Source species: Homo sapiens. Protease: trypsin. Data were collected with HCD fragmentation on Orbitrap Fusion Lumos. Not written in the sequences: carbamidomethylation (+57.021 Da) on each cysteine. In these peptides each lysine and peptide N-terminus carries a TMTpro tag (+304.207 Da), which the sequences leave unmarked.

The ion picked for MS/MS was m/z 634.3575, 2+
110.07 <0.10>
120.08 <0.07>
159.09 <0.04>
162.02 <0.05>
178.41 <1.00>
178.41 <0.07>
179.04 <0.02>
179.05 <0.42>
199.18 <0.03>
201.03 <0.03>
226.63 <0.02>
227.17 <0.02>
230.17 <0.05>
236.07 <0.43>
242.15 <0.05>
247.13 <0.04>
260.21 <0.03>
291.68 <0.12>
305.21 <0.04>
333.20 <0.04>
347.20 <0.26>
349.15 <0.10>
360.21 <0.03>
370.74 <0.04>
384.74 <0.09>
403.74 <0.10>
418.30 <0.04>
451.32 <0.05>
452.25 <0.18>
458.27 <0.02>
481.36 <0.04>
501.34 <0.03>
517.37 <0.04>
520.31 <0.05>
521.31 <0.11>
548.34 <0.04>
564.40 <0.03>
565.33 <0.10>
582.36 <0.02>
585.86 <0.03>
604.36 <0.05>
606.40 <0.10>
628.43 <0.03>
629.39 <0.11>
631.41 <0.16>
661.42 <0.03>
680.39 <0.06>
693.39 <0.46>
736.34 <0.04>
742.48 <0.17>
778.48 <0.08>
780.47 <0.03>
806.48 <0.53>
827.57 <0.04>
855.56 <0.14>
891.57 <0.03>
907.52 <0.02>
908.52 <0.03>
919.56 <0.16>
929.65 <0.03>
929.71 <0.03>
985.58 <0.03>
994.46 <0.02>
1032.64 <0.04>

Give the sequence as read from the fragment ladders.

The neutral mass of the precursor (m/z 634.3575, 2+) is 1266.700 Da.

Beginning at water plus a proton (19.018), read the y ions from the C-terminus:
y1 179.05: +160.03 = C(+57.02)
y2 236.07: +57.02 = G
y3 349.15: +113.08 = L/I
Delta (MH+ - last y): 918.56 = an unread stretch

b series, read from the N-terminus, beginning at a proton (1.007):
b1 452.25: +451.24 = M(+15.99) with the terminal +304.21
b2 565.33: +113.08 = L/I
b3 693.39: +128.06 = Q
b4 806.48: +113.09 = L/I
b5 919.56: +113.08 = L/I
b6 1032.64: +113.08 = L/I
From the final b ion to the whole peptide (MH+ minus water): 217.06 = a gap consistent with C(+57.02) + G

Matched to M(ox)LQLILGC, 1266.700 Da calc. These steps cannot tell L from I.

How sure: near certain
Fragment ions: 806.48 [b4] | 693.39 [b3] | 236.07 [y2] | 179.05 [y1] | 452.25 [b1] | 742.48 [b4-CH4SO] | 919.56 [b5] | 855.56 [b5-CH4SO] | 629.39 [b3-CH4SO] | 565.33 [b2] | 349.15 [y3] | 778.48 [a4] | 305.21 [tag ion] | 1032.64 [b6] | 891.57 [a5] | 501.34 [b2-CH4SO]